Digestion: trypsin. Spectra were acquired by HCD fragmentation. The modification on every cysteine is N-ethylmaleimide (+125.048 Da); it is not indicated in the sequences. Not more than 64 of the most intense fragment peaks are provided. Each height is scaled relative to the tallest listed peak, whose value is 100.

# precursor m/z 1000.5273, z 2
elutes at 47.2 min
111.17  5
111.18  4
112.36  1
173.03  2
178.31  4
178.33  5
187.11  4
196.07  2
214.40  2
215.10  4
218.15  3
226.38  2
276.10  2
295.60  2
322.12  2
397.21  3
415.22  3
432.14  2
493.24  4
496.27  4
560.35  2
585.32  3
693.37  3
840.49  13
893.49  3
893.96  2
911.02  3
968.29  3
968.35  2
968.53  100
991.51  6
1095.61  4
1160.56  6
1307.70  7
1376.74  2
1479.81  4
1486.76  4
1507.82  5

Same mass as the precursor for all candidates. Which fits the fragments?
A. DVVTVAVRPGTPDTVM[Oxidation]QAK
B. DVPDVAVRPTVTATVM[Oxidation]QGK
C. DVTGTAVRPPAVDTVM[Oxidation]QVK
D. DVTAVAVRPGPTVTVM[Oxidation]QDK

A: DVVTVAVRPGTPDTVM[Oxidation]QAK. Tally of matched b and y ions: 13 for A, 2 for B, 2 for C and 2 for D.

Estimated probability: 99%
Annotation: 187.11: a2 | 215.10: b2 | 218.15: y2 | 397.21: b4-H2O | 415.22: b4 | 493.24: y4 | 496.27: b5-H2O | 585.32: b6 | 693.37: y6 | 840.49: b8 | 893.49: y17^2 | 968.53: prec-CH4SO^2 | 991.51: prec-H2O^2 | 1095.61: b11 | 1160.56: y11 | 1307.70: b13 | 1479.81: a15 | 1486.76: y14 | 1507.82: b15